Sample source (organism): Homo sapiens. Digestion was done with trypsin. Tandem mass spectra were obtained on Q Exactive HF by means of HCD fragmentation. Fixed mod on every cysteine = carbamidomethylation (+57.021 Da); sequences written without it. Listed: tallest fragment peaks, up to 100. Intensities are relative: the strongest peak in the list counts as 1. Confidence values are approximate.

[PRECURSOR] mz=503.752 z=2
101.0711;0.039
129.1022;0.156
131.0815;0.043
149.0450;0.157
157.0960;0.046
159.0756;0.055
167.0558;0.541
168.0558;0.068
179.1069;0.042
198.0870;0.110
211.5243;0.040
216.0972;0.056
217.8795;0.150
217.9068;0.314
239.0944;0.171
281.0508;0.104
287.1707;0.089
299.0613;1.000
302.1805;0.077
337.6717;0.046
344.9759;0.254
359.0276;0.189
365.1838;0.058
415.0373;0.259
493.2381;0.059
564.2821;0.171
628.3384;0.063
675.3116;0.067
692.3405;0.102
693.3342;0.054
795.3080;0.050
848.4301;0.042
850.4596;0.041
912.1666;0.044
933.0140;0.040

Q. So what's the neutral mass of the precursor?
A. Taking the proton mass 1.00728 off the m/z and then multiplying by 2 gives 1005.489 Da.

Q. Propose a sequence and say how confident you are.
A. ASGVQAQM[Oxidation]AK [0.99]

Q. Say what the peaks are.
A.
ion	m/z
immonium Q	101.0711
y(1)-H2O+	129.1022
a(2)+	131.0815
b(2)+	159.0756
b(3)-H2O+	198.0870
b(3)+	216.0972
y(3)+	365.1838
y(4)+	493.2381
y(5)+	564.2821
y(6)-CH4SO+	628.3384
y(6)-NH3+	675.3116
y(6)+	692.3405
y(8)+	848.4301

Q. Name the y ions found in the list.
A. y3, y4, y5, y6 and y8.